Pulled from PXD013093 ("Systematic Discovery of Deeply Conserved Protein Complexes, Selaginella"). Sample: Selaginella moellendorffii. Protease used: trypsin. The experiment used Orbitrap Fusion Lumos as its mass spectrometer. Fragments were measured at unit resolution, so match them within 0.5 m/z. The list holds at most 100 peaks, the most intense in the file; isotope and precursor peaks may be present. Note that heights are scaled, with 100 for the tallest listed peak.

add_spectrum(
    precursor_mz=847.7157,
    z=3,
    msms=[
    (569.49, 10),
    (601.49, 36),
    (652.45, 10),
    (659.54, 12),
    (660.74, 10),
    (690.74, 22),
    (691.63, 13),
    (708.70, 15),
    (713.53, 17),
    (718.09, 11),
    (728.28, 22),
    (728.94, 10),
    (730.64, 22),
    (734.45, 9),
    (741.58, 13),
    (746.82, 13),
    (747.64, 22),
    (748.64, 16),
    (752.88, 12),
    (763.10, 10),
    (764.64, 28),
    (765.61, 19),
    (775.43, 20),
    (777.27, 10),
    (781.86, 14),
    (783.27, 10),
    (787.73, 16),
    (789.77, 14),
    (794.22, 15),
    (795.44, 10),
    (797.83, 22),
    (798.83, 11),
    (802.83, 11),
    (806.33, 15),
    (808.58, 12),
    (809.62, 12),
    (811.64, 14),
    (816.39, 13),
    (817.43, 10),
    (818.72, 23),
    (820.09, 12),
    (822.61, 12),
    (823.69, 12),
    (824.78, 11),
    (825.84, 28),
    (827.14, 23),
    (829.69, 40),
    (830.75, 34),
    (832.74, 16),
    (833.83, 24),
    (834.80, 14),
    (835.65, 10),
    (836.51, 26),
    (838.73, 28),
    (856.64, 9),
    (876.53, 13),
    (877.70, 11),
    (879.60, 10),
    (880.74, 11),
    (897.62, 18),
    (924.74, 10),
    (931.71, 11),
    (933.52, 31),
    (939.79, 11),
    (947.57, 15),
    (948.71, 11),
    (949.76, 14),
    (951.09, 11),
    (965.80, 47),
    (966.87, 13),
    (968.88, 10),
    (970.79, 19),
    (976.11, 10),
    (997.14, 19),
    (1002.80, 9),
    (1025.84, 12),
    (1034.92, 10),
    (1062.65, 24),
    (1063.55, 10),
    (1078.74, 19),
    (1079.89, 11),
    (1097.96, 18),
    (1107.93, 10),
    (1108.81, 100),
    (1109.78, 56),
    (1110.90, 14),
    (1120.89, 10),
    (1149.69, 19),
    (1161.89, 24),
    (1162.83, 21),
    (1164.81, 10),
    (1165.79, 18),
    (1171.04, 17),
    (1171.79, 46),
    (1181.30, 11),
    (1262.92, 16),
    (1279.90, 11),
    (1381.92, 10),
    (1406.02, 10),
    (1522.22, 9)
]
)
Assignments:
y4: 601.49
b14++: 718.09
y5: 764.64
y14++: 833.83
b8: 876.53
y15++: 897.62
b9: 947.57
b9 isotope: 948.71
y17++: 968.88
b10: 1062.65
b10 isotope: 1063.55
y19++: 1097.96
y9: 1164.81
b12: 1262.92
y10: 1279.90
ID: SIFEEAAQADVTDGDDLYTW[+3.9949]YK
How sure: fairly confident, 85%
Other possibilities: none
Theoretical neutral mass: 2540.1231 Da | Intensity explained: 15% | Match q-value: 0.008 | Taxon: Selaginella moellendorffii | Measured neutral mass: 2540.125 Da